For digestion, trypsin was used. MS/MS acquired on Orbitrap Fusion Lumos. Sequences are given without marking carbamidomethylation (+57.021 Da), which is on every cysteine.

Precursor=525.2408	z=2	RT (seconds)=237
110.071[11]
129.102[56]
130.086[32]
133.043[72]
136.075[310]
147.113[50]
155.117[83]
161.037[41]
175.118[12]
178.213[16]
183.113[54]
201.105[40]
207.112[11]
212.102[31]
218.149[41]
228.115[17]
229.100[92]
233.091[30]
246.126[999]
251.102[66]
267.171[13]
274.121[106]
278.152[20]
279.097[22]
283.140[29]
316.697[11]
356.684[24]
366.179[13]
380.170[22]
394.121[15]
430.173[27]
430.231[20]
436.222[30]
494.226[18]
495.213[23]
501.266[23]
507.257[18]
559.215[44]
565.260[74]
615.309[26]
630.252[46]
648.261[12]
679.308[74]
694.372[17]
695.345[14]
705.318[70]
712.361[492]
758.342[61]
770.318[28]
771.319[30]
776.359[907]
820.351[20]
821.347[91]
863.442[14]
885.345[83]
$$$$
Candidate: CLPNAM[+15.9949]EAK
Est. probability: 0.99
Modified residues: oxidation on M6 | Theoretical neutral mass: 1048.4682 Da | Bonds covered: 6 of 8 | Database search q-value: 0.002 | Neutral mass: 1048.467 Da | Residues whose order the peaks leave open: C1-L2, M6-E7
Labelled peaks:
| m/z | ion |
|---|---|
| 147.113 | y1 |
| 218.149 | y2 |
| 494.226 | y4 |
| 565.260 | y5 |
| 679.308 | y6 |
| 776.359 | y7 |
| 274.121 | b2 |
| 129.102 | y1-H2O |
| 130.086 | y1-NH3 |
| 430.231 | y4-CH4SO |
| 501.266 | y5-CH4SO |
| 615.309 | y6-CH4SO |
| 712.361 | y7-CH4SO |
| 758.342 | y7-H2O |
| 380.170 | y7-NH3++ |
| 436.222 | y8-H2O++ |
| 133.043 | a1 |
| 246.126 | a2 |
| 212.102 | internal PN |
| 283.140 | internal PNA |
| 430.173 | internal PNAM[+15.9949] |
| 559.215 | internal PNAM[+15.9949]E |
| 630.252 | internal PNAM[+15.9949]EA |